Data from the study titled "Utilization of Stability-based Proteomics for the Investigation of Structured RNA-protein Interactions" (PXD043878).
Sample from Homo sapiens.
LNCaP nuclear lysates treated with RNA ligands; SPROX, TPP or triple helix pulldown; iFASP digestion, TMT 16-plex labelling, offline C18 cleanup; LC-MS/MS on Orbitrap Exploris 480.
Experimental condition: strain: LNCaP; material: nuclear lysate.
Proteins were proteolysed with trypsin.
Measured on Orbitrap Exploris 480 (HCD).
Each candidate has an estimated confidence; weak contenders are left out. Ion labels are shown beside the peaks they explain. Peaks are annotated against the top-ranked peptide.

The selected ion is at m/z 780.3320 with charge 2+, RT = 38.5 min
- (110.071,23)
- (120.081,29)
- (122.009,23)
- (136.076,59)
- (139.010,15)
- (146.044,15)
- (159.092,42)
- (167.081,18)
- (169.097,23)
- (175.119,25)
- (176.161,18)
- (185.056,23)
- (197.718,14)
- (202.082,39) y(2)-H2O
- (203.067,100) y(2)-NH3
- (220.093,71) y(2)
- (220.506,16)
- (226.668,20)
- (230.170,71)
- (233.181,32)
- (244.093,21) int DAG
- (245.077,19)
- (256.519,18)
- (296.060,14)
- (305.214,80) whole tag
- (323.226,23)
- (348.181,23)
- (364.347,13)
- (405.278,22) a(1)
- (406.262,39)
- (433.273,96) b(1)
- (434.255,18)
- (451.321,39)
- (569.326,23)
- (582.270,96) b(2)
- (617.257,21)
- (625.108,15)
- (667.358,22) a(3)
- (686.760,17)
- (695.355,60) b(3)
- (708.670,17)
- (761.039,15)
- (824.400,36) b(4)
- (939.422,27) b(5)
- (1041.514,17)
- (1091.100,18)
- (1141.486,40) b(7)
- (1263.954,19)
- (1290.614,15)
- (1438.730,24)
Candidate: (+304.21)-QC(+45.99)LEDSDAGASN
Match probability: 0.99
Modifications: a TMTpro tag on the N-terminus and methylthio (MMTS) blocking on C2
Mass error: -4.5 ppm
Intensity explained: 45%
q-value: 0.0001
Protein: ATP-dependent DNA helicase Q1 (RECQL, P46063)
Location: 48-59
Taxon: Homo sapiens
Residues the ladder does not order: S6-D7, A8-A10, S11-N12